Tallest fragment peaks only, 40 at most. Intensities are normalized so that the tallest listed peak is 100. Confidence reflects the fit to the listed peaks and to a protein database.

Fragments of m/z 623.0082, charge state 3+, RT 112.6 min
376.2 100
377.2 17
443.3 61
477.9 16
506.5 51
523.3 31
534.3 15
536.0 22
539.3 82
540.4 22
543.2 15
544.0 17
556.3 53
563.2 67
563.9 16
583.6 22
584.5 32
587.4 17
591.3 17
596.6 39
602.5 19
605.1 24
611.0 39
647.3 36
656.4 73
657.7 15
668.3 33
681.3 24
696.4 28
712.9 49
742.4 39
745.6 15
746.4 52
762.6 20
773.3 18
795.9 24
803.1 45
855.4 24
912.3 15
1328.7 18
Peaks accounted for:
376.2 → y1
377.2 → y1 13C
443.3 → b4
506.5 → y7++
536.0 → b11++
539.3 → y2
540.4 → y2 13C
556.3 → b5
563.2 → y8++
591.3 → b12-H2O++
656.4 → y10++
668.3 → y3
712.9 → y11++
742.4 → b7
746.4 → b14++
762.6 → y12++
855.4 → b8
1328.7 → b13
Rank 1: MIVVLGEIGGTEEYK[TMT6plex], 0.99
Formula: C81[13C]4H140N17[15N]O26S | Calculated monoisotopic mass: 1866.0011 Da | Backbone bonds with an ion: 9 of 14 | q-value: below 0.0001 | Source protein: ATP-citrate synthase (ACLY, P53396) | Precursor neutral mass: 1866.003 Da

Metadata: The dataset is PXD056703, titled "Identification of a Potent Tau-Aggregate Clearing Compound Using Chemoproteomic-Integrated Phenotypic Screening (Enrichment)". The sample material stems from Homo sapiens. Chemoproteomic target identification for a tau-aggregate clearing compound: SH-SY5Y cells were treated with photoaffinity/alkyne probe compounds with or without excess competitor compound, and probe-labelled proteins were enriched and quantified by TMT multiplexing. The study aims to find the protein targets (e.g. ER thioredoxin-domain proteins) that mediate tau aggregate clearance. Sample conditions: strain: SH-SY5Y; material: cell lysate; extract: streptavidin enrichment of probe-labelled proteins. Digestion: trypsin. Acquisition: CID on Orbitrap Fusion Lumos. MS2 resolution: low (0.5 m/z tolerance).